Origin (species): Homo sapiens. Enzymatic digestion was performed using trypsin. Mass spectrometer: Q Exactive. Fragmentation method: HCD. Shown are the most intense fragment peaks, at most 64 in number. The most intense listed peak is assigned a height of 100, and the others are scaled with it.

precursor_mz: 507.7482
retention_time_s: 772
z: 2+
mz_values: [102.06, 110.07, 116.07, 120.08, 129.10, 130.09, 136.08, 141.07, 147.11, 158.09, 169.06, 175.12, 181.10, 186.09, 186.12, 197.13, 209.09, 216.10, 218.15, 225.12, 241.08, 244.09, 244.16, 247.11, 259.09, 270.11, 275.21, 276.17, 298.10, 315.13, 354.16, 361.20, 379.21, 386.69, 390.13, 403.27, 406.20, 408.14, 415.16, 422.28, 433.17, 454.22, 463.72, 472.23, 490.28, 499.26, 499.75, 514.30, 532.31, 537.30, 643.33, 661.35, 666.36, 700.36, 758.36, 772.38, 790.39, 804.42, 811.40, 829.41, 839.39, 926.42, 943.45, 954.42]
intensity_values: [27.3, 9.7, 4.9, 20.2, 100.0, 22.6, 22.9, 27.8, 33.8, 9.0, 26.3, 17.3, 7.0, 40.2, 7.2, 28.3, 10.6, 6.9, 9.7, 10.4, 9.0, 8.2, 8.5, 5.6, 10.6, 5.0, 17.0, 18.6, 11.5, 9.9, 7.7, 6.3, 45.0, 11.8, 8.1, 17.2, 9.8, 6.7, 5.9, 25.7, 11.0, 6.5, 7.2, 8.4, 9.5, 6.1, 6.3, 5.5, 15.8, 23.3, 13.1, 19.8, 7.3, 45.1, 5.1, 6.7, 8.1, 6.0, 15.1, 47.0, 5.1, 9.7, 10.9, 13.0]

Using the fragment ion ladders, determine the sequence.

Since the precursor at m/z 507.7482 has charge 2+, its neutral mass is 1013.482 Da.

y ions, from the C-terminus, starting at water plus a proton (19.018):
y1 147.11: +128.09 = K
y2 275.21: +128.10 = K
y3 422.28: +147.07 = F
y4 537.30: +115.02 = D
y5 700.36: +163.06 = Y
y6 829.41: +129.05 = E
y7 943.45: +114.04 = N
From the last y ion to the whole peptide (MH+): 71.04 = A

b series, read from the N-terminus, starting from a proton (1.007):
b2 186.09: +185.08 = a gap that fits A + N, or G + Q (order open)
b3 315.13: +129.04 = E

Peptide matched to the spectrum: ANEYDFKK, computed mass 1013.482 Da.

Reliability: 99%
Labelled peaks:
147.11 → y1
275.21 → y2
422.28 → y3
537.30 → y4
700.36 → y5
829.41 → y6
943.45 → y7
472.23 → y7++
186.09 → b2
315.13 → b3
129.10 → y1-H2O
130.09 → y1-NH3
811.40 → y6-H2O
406.20 → y6-H2O++
926.42 → y7-NH3
463.72 → y7-NH3++
169.06 → b2-NH3
298.10 → b3-NH3
158.09 → a2
216.10 → int(NE-CO)
244.09 → int(NE)
276.17 → int(FK)
390.13 → int(EYD-H2O)
408.14 → int(EYD)
102.06 → imm E
120.08 → imm F
136.08 → imm Y